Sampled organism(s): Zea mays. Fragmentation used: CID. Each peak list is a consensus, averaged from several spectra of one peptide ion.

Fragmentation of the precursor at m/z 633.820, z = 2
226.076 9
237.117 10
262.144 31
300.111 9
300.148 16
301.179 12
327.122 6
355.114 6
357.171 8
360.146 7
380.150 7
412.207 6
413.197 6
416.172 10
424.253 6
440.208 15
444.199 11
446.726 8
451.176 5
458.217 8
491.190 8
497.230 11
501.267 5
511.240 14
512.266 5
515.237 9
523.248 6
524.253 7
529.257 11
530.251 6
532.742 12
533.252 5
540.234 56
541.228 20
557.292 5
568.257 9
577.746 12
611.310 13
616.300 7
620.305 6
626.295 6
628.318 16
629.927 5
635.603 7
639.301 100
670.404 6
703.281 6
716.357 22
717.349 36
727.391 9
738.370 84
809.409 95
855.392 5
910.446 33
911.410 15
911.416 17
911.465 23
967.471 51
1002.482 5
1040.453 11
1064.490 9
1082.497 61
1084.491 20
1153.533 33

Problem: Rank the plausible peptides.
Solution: LADGTAVVYDSR (confidence 99%)

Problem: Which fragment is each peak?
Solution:
ion	m/z
y2	262.144
b3	300.148
b4	357.171
y3-NH3	360.146
b5-H2O	440.208
y8-H2O++	446.726
b5	458.217
a6	501.267
b6-H2O	511.240
b6	529.257
y10-H2O++	532.742
y10-H2O++ M+1	533.252
y4	540.234
y4 M+1	541.228
y11-H2O++	568.257
b7	628.318
y5	639.301
b8	727.391
y6	738.370
y7	809.409
y8	910.446
y9	967.471
y10-H2O	1064.490
y10	1082.497
y11	1153.533

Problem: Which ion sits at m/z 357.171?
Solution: The identity of the m/z 357.171 peak is b4: the first 4 residues (LADG), charge 1+.

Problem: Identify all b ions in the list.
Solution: b3, b4, b5, b6, b7 and b8.

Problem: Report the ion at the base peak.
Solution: m/z 639.301, ion y5, the last 5 residues (VYDSR), charge 1+.